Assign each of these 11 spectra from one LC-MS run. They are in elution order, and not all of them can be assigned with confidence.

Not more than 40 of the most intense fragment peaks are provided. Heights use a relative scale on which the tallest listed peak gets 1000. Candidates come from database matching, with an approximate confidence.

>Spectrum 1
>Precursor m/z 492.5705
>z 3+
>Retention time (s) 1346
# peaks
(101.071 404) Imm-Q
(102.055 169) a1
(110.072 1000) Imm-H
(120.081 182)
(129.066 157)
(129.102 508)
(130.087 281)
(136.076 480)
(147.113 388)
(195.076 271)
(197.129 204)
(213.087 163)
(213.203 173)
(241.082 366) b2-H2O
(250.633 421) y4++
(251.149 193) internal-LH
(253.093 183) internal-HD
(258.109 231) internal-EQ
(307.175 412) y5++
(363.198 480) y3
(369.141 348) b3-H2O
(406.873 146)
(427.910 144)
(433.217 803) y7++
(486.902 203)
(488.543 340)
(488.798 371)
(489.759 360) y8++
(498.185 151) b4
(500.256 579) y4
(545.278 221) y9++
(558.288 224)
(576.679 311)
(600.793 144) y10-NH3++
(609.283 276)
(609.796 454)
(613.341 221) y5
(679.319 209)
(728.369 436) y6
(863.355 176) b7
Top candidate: EEQE[Dehydrated]LHDIHSTR [high]
Bonds covered: 7 of 11

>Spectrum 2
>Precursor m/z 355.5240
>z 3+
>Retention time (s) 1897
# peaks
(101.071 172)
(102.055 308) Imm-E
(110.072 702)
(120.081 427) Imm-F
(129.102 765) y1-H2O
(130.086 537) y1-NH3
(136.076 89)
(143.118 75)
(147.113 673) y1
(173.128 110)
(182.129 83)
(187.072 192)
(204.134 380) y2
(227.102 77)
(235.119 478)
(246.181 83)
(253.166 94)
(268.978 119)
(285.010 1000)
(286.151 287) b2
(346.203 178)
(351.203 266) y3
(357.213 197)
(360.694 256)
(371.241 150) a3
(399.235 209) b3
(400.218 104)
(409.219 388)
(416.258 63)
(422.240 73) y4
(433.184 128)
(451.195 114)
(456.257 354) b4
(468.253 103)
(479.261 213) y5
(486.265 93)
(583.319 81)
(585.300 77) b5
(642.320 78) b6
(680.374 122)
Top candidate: RELGEGAFGK selected as M+1 [very high]
Bonds covered: 8 of 9

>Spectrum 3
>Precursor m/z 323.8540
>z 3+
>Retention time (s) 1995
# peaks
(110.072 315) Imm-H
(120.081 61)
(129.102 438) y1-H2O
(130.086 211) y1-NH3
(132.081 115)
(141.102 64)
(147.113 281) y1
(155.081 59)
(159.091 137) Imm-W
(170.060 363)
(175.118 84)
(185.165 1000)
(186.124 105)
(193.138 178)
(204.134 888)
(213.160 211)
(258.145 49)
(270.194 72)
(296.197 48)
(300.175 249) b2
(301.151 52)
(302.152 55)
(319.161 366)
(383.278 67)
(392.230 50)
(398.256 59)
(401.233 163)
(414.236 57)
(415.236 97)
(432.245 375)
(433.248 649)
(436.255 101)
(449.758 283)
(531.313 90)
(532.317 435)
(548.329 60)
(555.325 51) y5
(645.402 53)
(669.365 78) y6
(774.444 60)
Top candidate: WINSHLAK selected as M+1 [low]

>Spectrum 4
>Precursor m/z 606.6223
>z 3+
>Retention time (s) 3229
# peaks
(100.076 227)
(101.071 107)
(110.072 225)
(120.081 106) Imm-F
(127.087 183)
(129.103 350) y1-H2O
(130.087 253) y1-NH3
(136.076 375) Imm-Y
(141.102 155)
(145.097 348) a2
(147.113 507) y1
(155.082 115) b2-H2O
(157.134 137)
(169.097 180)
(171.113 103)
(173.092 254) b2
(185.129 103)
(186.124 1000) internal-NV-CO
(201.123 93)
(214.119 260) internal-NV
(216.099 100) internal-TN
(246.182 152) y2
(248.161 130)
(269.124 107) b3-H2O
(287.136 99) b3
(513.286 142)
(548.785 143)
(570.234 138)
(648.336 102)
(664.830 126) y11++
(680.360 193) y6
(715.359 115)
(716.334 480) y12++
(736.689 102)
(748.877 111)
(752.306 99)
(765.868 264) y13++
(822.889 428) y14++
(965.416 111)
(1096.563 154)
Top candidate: ATNVCTRFEDSPSYVK selected as M+1 [high]
Bonds covered: 7 of 15

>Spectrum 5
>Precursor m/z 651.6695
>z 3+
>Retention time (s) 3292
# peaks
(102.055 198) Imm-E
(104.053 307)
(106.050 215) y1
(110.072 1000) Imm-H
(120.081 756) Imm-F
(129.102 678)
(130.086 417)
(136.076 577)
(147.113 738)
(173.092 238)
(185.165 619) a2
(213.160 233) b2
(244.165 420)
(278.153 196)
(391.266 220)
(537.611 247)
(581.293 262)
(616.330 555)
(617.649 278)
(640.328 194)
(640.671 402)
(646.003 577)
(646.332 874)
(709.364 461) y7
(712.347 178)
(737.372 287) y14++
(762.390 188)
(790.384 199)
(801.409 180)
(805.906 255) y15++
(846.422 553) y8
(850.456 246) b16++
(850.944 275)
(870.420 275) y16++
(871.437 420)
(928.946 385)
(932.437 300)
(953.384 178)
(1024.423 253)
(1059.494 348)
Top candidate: LVEHGLNETIHSRGGVFS selected as M+1 [high]
Bonds covered: 7 of 17

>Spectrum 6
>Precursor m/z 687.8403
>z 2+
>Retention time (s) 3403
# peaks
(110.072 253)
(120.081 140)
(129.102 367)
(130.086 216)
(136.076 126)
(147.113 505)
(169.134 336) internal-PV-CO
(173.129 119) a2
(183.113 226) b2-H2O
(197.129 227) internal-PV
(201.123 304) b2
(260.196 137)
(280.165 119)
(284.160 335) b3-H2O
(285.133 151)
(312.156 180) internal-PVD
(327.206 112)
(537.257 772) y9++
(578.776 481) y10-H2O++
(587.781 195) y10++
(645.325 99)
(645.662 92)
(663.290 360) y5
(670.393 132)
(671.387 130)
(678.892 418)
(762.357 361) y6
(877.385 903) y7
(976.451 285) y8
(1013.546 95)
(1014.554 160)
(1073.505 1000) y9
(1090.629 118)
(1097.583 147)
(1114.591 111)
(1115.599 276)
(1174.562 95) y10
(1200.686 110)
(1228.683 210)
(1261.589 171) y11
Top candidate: ISTPVDVNNREM [very high]
Bonds covered: 7 of 11
Cleavage: one end was not made by the enzyme

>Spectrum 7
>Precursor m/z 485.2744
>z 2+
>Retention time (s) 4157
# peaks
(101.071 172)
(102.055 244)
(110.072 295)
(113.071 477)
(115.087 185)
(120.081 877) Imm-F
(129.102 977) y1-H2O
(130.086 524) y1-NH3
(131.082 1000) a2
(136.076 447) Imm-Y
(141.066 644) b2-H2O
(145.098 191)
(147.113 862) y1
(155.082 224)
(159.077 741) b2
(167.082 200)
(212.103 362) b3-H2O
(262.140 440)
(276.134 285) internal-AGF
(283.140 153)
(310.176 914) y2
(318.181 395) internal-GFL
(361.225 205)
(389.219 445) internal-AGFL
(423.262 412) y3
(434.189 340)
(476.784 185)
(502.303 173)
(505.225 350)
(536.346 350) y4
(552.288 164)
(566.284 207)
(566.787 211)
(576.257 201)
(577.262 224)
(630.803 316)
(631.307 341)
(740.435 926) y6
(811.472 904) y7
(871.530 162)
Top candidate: GTAGFLIYK [very high]
Bonds covered: 6 of 8

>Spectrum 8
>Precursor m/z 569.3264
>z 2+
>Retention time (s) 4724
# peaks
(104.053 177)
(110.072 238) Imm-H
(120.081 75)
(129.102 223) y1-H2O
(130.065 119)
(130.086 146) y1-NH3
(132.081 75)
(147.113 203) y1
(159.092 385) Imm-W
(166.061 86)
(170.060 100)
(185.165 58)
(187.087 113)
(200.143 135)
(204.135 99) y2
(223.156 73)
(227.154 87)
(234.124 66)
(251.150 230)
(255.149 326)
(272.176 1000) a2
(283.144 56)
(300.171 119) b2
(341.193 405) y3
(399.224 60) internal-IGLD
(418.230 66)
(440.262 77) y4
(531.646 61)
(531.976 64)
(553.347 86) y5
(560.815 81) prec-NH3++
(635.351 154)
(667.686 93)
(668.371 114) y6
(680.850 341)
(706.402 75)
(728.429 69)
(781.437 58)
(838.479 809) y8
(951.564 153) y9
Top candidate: WIGLDLVHGK [very high]
Bonds covered: 8 of 9

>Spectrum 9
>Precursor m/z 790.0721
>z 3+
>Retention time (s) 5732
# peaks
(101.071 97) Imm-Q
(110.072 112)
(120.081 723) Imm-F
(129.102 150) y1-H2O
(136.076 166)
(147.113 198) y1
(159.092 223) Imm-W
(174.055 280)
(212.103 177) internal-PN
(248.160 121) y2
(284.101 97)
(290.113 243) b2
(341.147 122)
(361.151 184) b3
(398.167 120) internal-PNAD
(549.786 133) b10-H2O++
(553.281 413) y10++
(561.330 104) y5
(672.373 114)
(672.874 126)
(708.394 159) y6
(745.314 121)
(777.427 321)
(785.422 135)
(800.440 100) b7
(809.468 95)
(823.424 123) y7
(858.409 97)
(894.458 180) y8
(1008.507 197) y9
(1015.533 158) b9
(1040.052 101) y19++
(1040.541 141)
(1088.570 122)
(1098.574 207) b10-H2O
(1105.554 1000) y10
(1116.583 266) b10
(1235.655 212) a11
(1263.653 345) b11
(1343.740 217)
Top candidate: AW[Dioxidation]AVARLSQTFPNADFAEITK [high]
Bonds covered: 13 of 20

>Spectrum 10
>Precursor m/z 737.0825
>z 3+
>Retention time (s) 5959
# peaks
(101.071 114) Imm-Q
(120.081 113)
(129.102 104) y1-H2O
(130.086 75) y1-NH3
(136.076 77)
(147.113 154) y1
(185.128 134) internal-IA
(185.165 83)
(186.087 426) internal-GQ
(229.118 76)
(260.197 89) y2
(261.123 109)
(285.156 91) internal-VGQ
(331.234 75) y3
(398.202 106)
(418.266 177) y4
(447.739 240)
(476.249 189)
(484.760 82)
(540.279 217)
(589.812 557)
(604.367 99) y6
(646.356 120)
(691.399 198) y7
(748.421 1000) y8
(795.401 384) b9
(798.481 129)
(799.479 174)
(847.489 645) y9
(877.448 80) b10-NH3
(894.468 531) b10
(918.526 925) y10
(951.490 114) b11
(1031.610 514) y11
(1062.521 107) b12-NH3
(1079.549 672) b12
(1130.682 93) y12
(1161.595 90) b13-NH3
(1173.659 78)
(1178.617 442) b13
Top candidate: LPAVGGNEGVGQVIAVGSSVSALK [high]; PLAVGGNEGVGQVIAVGSSVSALK [very low]
Two adjacent residues could be the other way round.
Bonds covered: 14 of 23

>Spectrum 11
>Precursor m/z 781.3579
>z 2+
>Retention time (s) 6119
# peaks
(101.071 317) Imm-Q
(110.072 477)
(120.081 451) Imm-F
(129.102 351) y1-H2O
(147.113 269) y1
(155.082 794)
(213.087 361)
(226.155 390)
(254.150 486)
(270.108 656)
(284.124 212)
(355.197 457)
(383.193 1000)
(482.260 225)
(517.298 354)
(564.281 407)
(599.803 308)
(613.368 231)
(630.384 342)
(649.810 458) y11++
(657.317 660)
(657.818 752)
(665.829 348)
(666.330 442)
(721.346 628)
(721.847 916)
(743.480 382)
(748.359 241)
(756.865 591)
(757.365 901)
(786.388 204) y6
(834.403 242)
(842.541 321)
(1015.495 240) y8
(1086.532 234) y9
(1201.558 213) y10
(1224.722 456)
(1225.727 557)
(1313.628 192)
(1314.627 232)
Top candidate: FDPDATQFIEFCK selected as M+1 [high]
Bonds covered: 6 of 12

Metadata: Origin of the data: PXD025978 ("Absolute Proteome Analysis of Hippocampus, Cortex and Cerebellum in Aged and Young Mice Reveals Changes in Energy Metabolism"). The sample was prepared from Mus musculus. The sample: strain: C57BL/10J; extract: SDS lysate, MED FASP LysC and trypsin digest. Proteins were proteolysed with trypsin. How were the spectra acquired? On Q Exactive HF, using HCD.